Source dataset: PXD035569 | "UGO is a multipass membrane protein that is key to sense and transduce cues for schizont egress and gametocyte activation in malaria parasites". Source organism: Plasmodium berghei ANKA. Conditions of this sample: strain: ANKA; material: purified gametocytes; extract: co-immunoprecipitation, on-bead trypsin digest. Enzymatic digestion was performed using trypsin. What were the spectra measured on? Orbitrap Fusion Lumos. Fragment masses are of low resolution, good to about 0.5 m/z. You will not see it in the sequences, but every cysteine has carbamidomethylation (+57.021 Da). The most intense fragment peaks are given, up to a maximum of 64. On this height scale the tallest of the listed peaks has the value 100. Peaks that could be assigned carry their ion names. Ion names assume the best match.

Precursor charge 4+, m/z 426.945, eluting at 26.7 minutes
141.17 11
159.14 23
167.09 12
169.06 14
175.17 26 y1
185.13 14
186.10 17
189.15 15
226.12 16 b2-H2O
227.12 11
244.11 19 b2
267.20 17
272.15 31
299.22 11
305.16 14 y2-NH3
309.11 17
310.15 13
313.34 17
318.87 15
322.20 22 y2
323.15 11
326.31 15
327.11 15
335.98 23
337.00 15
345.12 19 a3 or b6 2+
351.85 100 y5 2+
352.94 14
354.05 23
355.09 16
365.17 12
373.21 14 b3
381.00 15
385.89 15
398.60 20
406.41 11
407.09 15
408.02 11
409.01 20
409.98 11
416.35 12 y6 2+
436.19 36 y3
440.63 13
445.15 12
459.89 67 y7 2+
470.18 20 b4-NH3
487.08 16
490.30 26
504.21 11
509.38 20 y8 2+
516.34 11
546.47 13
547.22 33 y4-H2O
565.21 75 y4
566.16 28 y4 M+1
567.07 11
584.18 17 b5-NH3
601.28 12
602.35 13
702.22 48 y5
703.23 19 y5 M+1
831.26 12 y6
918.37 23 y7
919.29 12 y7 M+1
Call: KDENNSVSEHENFR
Probability correct: 99%
Mods: none
Chemical formula: C69H105N23O28
Theoretical neutral mass: 1703.7499 Da
Matched intensity: 51%
Cleavages seen: 10 of 13
Species: Plasmodium berghei
Residues whose order the peaks leave open: K1-D2, N4-S6